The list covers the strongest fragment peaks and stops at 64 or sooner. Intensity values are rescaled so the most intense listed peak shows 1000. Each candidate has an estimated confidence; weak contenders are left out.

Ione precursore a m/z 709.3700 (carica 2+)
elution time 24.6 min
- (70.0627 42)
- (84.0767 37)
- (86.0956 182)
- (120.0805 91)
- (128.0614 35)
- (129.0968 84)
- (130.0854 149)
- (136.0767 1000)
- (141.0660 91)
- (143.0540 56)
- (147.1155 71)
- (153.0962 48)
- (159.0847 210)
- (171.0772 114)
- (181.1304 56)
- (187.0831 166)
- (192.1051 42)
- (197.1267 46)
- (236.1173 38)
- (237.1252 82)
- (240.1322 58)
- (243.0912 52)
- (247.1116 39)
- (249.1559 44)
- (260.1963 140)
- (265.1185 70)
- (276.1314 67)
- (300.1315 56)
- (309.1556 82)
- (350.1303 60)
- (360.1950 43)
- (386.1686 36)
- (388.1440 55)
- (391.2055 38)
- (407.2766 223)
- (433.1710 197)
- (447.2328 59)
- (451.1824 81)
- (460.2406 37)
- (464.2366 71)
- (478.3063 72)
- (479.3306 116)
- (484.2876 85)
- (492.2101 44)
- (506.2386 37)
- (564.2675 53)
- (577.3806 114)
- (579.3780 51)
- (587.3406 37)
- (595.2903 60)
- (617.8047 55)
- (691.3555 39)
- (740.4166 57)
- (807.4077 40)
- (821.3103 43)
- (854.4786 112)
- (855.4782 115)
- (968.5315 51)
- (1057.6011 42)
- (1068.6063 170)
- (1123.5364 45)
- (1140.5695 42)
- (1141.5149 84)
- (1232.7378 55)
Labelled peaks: 147.12: y1 +K; 260.20: y2 +L; 407.28: y3 +F; 478.31: y4 +A; 577.38: y5 +V; 740.42: y6 +Y; 854.48: y7 +N; 484.29: y8++ +I; 1068.61: y9 +T; 350.13: b3 +DAY; 451.18: b4 +T; 564.27: b5 +I; 130.09: y1-NH3; 433.17: b4-H2O; 1140.57: b10-H2O; 1141.51: b10-NH3; 237.13: internal YT-CO; 247.11: internal YT-H2O; 265.12: internal YT; 86.10: imm(L/I); 120.08: imm(F); 136.08: imm(Y); 855.48: y7 iso1
Top candidate: DAYTINYVAFLK
Confidence: 0.99
Could also be: none close
Elemental formula: C68H100N14O19
Calculated monoisotopic mass: 1416.7289 Da
Source protein: Uncharacterized protein LOC551661 (LOC551661, A0A7M7R7T4)
Location: 194-205
Protein's organism: Apis mellifera
Order taken from the database: D1-Y3

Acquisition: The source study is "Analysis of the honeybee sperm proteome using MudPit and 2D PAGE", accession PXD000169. Derived from Apis mellifera. Sample details: material: sperm; time: adult male, 2-3 weeks after emergence; method: MudPIT, strong cation exchange then C18, Agilent QTOF. Proteins were proteolysed with trypsin.